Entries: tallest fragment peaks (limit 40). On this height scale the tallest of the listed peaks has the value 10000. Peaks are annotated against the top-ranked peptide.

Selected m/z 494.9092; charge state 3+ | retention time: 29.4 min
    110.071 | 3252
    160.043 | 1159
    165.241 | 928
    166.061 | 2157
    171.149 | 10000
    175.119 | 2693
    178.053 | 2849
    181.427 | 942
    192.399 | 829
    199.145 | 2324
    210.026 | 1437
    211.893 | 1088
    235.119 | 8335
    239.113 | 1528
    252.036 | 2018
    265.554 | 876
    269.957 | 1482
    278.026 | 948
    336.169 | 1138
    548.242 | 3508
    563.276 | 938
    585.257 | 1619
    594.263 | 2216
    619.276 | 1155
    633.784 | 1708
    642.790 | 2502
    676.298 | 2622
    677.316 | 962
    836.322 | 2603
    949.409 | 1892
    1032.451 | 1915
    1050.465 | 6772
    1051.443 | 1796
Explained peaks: {"y1+": 175.119, "y5+": 548.242, "y6+": 619.276, "y7+": 676.298, "y8+": 836.322, "y9+": 949.409, "y10+": 1050.465, "y11++": 594.263, "y12++": 642.790, "b2+": 199.145, "y10-H2O+": 1032.451, "y11-H2O++": 585.257, "y12-H2O++": 633.784, "a2+": 171.149, "internal PH": 235.119, "internal HT": 239.113, "immonium H": 110.071}
Peptide: VVPHTLC(cam)GAGSNDR, high, 99%
Modified residues: carbamidomethylation on C7
Molecular formula: C60H99N21O21S
Theoretical neutral mass: 1481.7045 Da
Share of listed intensity explained: 72%
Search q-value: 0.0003

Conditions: Digested with trypsin. Fragment spectra were generated by HCD and measured on Q Exactive.